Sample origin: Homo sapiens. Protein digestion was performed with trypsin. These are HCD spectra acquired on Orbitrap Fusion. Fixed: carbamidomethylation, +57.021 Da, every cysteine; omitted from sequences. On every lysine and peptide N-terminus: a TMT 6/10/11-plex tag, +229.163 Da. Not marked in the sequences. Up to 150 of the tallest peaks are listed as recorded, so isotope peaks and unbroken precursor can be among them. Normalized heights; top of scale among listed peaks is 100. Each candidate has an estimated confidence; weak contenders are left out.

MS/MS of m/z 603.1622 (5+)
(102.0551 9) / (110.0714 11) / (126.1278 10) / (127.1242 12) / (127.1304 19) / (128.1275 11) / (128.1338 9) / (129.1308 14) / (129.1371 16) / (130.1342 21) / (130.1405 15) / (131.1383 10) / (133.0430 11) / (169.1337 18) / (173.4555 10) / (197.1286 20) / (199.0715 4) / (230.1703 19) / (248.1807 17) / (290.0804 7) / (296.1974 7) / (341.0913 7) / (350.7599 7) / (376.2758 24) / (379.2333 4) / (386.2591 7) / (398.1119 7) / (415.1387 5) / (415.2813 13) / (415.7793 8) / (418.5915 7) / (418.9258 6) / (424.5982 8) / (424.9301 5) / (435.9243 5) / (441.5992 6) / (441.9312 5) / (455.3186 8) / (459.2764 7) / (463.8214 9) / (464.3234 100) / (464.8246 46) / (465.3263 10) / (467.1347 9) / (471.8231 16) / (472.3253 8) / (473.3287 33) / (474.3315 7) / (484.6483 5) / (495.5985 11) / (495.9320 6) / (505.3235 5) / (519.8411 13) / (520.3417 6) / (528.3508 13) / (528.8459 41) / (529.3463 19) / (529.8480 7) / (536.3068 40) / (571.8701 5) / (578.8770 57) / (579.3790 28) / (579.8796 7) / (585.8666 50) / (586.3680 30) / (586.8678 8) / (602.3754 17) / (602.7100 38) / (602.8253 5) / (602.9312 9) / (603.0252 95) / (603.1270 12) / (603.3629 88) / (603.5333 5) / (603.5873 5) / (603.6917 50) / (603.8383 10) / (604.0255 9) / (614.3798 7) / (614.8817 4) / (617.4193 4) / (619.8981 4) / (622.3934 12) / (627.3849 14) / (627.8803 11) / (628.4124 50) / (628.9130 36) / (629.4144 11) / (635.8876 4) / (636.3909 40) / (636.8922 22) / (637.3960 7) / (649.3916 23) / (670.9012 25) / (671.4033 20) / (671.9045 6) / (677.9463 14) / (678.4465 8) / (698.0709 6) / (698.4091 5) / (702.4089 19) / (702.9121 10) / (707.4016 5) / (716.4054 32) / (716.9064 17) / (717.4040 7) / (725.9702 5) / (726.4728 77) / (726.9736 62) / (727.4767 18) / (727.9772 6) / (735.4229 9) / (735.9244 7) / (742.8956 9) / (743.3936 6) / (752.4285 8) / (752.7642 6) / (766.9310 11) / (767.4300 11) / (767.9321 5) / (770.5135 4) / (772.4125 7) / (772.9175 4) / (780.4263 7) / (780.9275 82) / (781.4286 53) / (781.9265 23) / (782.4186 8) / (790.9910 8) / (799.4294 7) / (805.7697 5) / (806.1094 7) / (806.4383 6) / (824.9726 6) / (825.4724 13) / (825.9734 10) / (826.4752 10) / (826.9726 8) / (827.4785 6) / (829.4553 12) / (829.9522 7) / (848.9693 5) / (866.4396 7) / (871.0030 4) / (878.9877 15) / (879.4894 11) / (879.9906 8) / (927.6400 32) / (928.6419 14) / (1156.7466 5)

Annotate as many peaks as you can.
376.28 y1 +K; 473.33 y2 +P; 927.64 y4 +PK; 464.32 y4++; 528.35 y5++ +Q; 1156.75 y6 +T; 578.88 y6++; 628.41 y7++ +V; 677.95 y8++ +V; 726.47 y9++ +P; 484.65 y9+++; 790.99 y10++ +E; 871.00 y11++ +C; 350.76 b2++ +IK; 415.28 b3++ +E; 471.82 b4++ +L; 528.85 b5++ +N; 585.87 b6++ +N; 636.39 b7++ +T; 716.41 b8++ +C; 780.93 b9++ +E; 829.46 b10++ +P; 878.99 b11++ +V; 455.32 y2-H2O; 619.90 y7-NH3++; 519.84 b5-H2O++; 627.38 b7-H2O++; 707.40 b8-H2O++; 772.41 b9-NH3++; 169.13 int. PV-CO; 197.13 int. PV; 290.08 int. CE; 296.20 int. PVV; 102.06 immonium E; 133.04 immonium C(cam); 230.17 whole tag; 126.13 tag reporter; 127.12 tag reporter; 127.13 tag reporter; 128.13 tag reporter; 128.13 tag reporter; 129.13 tag reporter; 129.14 tag reporter; 130.13 tag reporter; 130.14 tag reporter; 131.14 tag reporter; 415.78 b3++ isotope; 464.82 y4++ isotope; 465.33 y4++ 2nd isotope; 472.33 b4++ isotope; 474.33 y2 isotope; 520.34 b5-H2O++ isotope; 529.35 b5++ isotope; 529.85 b5++ 2nd isotope; 579.38 y6++ isotope; 579.88 y6++ 2nd isotope; 586.37 b6++ isotope; 586.87 b6++ 2nd isotope; 628.91 y7++ isotope; 629.41 y7++ 2nd isotope; 636.89 b7++ isotope; 637.40 b7++ 2nd isotope; 678.45 y8++ isotope; 716.91 b8++ isotope; 717.40 b8++ 2nd isotope; 726.97 y9++ isotope; 727.48 y9++ 2nd isotope; 727.98 y9++ 3rd isotope; 772.92 b9-NH3++ isotope; 781.43 b9++ isotope; 781.93 b9++ 2nd isotope; 829.95 b10++ isotope; 879.49 b11++ isotope; 879.99 b11++ 2nd isotope; 928.64 y4 isotope

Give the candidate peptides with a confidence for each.
1) IKELNNTCEPVVTQPKPK, very high